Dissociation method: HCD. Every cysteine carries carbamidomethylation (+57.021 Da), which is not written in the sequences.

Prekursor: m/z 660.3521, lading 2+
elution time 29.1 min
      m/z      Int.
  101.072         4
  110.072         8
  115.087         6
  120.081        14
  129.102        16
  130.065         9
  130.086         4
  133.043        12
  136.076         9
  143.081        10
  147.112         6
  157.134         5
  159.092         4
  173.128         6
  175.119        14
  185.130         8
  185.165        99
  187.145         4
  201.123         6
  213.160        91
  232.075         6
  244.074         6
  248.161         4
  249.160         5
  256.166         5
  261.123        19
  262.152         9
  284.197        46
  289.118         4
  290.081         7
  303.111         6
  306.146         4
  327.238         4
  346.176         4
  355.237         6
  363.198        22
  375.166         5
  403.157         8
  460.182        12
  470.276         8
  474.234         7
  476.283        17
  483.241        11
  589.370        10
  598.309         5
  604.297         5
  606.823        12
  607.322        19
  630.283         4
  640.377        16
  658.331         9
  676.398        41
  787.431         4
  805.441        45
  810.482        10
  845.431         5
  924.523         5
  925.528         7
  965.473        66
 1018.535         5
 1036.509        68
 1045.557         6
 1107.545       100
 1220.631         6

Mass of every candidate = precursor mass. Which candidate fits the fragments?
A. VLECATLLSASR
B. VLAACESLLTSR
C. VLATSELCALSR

VLAACESLLTSR, option B. Looking at matched b and y ions, we get 5 for A, 15 for B and 7 for C.

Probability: 0.99
Identified fragments:
  115.087 internal-AA-CO
  133.043 imm(C(cam))
  143.081 internal-AA
  157.134 internal-LA-CO
  173.128 internal-SL-CO
  175.119 y_1
  185.130 internal-LA
  185.165 a_2
  201.123 internal-SL
  213.160 b_2
  232.075 internal-AC
  256.166 internal-LAA
  262.152 y_2
  284.197 b_3
  290.081 internal-CE
  303.111 internal-AAC
  327.238 a_4
  355.237 b_4
  363.198 y_3
  474.234 y_8-H2O(2+)
  476.283 y_4
  483.241 y_8(2+)
  589.370 y_5
  676.398 y_6
  787.431 y_7-H2O
  805.441 y_7
  965.473 y_8
  1036.509 y_9
  1107.545 y_10
  1220.631 y_11